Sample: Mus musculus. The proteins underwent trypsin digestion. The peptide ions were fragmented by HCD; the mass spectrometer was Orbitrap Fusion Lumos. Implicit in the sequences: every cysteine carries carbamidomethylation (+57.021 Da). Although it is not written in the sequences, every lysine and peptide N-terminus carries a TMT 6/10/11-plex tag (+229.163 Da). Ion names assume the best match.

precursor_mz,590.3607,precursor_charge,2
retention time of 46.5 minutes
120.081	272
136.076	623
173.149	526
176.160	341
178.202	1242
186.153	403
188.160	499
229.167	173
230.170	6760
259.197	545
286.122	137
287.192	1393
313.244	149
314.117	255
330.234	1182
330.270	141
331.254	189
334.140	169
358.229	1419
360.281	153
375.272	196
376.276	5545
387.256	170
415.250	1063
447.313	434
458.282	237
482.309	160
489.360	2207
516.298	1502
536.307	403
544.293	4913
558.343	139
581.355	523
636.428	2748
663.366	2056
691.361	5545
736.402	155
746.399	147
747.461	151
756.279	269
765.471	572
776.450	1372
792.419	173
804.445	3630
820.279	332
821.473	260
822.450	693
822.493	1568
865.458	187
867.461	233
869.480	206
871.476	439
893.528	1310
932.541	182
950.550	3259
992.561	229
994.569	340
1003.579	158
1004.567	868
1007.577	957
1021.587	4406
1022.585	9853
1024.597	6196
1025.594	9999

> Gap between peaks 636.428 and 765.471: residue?
The distance between the peaks is 129.043, which fits the residue mass of glutamate (E), 129.043.

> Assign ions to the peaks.
376.276 = y1 | 489.360 = y2 | 636.428 = y3 | 765.471 = y4 | 822.493 = y5 | 893.528 = y6 | 287.192 = b1 | 358.229 = b2 | 415.250 = b3 | 544.293 = b4 | 691.361 = b5 | 804.445 = b6 | 747.461 = y4-H2O | 259.197 = a1 | 330.234 = a2 | 387.256 = a3 | 516.298 = a4 | 663.366 = a5 | 776.450 = a6 | 581.355 = precursor-H2O++ | 334.140 = internal-GEF | 120.081 = imm(F) | 230.170 = tag ion

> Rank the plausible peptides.
GAGEFIK (confident, 99%)

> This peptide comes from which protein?
Chloride channel CLIC-like protein 1 (Clcc1, Q99LI2), residues 318 to 324.

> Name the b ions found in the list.
b1, b2, b3, b4, b5 and b6.

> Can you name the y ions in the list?
y1, y2, y3, y4, y5 and y6.

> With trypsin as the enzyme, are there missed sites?
There are none.